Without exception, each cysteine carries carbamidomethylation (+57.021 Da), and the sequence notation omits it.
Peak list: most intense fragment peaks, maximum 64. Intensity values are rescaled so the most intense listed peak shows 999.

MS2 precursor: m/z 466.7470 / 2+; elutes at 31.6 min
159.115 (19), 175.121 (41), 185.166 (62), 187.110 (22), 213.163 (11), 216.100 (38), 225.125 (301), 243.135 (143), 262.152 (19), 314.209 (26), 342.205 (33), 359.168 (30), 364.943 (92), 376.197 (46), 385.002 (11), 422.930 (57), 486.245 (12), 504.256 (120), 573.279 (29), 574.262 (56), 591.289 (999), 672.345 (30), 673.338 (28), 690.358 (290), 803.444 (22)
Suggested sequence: [Acetyl]-SLVSQNSR
Assignment confidence: high
Other contenders: none in contention
Monoisotopic mass: 931.4723 Da
Bond coverage: 7 of 7
Order not shown by the fragments: none
Peak assignments: {"internal VS-CO": 159.115, "y1": 175.121, "internal LV-CO": 185.166, "internal VS": 187.110, "internal LV": 213.163, "internal SQ": 216.100, "b2-H2O": 225.125, "b2": 243.135, "y2": 262.152, "a3": 314.209, "b3": 342.205, "y3-NH3": 359.168, "y3": 376.197, "y4-H2O": 486.245, "y4": 504.256, "y5-H2O": 573.279, "y5-NH3": 574.262, "y5": 591.289, "y6-H2O": 672.345, "y6-NH3": 673.338, "y6": 690.358, "y7": 803.444}

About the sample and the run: The sample derives from Homo sapiens. Proteins were proteolysed with trypsin. Peptide fragmentation: HCD.